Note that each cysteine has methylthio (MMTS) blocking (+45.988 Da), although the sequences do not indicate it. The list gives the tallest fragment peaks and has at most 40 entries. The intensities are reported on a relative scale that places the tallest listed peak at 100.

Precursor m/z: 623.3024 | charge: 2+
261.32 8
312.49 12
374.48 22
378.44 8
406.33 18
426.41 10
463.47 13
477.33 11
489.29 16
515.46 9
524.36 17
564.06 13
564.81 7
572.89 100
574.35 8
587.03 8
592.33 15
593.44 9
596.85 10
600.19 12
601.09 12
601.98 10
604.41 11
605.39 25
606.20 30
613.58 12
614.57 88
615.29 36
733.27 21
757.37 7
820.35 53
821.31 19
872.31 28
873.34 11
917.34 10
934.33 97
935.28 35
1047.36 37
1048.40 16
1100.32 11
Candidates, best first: {"TPINSDEDLNK": "near certain"}
Mass error: +1.4 ppm
Cleavages seen: 8 of 10
Protein match: DUF1907 domain-containing protein (BEMITA_LOCUS9657, A0A9P0F7D4)
Position in protein: 229-239
Observed mass: 1244.590 Da
What each peak is: 261.32 y2; 489.29 y4; 733.27 y6; 820.35 y7; 934.33 y8; 1047.36 y9; 524.36 y9++; 572.89 y10++; 426.41 b4; 757.37 b7; 872.31 b8; 917.34 y8-NH3; 600.19 y5-H2O or a6; 614.57 parent-H2O++; 821.31 y7 iso1; 873.34 b8 iso1; 935.28 y8 iso1; 1048.40 y9 iso1

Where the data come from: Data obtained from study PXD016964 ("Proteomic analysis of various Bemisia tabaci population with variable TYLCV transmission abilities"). Sample: Bemisia tabaci. Proteins were subjected to digestion with trypsin. Instrument used: LTQ Orbitrap Velos. MS2 resolution: low (0.5 m/z tolerance).